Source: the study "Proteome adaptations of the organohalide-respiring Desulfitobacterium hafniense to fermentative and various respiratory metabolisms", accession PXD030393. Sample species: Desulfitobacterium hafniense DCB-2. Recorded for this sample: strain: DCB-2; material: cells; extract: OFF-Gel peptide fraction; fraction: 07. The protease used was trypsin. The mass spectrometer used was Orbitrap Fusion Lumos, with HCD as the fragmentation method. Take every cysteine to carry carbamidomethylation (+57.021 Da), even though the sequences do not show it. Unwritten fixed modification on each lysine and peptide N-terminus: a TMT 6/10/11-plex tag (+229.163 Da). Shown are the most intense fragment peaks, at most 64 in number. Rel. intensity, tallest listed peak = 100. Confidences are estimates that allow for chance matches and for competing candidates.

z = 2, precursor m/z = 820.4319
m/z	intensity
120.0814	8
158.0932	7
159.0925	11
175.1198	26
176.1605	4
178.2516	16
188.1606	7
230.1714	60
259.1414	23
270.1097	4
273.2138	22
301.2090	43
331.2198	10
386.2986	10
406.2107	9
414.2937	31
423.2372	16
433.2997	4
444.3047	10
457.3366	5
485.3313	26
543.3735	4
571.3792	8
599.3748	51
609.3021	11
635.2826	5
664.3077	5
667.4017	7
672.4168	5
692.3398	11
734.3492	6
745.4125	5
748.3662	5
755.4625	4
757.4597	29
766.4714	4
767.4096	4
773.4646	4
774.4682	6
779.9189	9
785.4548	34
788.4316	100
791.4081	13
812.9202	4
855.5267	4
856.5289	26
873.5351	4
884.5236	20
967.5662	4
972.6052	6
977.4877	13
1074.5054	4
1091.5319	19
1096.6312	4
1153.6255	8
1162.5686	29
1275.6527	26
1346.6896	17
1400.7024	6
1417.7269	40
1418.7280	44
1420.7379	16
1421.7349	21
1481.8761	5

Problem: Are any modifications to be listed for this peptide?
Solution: Yes, the following: oxidation on M7.

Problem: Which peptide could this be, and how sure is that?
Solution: ALANWVM(ox)GEFTR (prob. 0.99)

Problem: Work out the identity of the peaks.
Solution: 175.12 y(1); 423.24 y(3); 609.30 y(5); 301.21 b(1); 414.29 b(2); 485.33 b(3); 599.37 b(4); 785.45 b(5); 884.52 b(6); 158.09 y(1)-NH3; 259.14 y(2)-NH3; 406.21 y(3)-NH3; 692.34 y(6)-CH4SO; 791.41 y(7)-CH4SO; 977.49 y(8)-CH4SO; 1091.53 y(9)-CH4SO; 1162.57 y(10)-CH4SO; 1275.65 y(11)-CH4SO; 967.57 b(7)-CH4SO; 1153.63 b(9)-CH4SO; 1346.69 b(10)-H2O; 273.21 a(1); 386.30 a(2); 457.34 a(3); 571.38 a(4); 757.46 a(5); 856.53 a(6); 788.43 p-CH4SO^2; 120.08 imm(F); 159.09 imm(W); 230.17 intact tag
Probable second peptide in the scan: TLVETVVFSGK (2+), giving 433.30 y(2); 444.30 b(2); 543.37 b(3); 667.40 y(4); 672.42 b(4); 766.47 y(5); 773.46 b(5)